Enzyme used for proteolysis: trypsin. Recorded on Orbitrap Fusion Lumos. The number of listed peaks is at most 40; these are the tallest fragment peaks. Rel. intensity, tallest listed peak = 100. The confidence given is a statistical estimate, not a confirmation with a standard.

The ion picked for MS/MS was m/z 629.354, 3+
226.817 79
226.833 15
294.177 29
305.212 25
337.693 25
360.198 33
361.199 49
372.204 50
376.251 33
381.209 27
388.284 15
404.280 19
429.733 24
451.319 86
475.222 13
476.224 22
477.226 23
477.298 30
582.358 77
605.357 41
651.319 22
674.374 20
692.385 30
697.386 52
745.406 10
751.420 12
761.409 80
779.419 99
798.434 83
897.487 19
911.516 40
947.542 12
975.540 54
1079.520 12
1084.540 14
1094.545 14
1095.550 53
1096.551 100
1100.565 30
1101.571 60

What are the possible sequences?
* (tmtpro)-ATQSSPVITDMK(tmtpro) (confidence 0.99)

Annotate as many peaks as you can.
305.21 [intact tag] | 376.25 [b1] | 451.32 [y1] | 477.30 [b2] | 582.36 [y2] | 605.36 [b3] | 674.37 [b4-H2O] | 692.39 [b4] | 697.39 [y3] | 751.42 [a5] | 761.41 [b5-H2O] | 779.42 [b5] | 798.43 [y4] | 911.52 [y5] | 947.54 [a7] | 975.54 [b7]

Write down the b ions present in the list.
b1, b2, b3, b4, b5 and b7.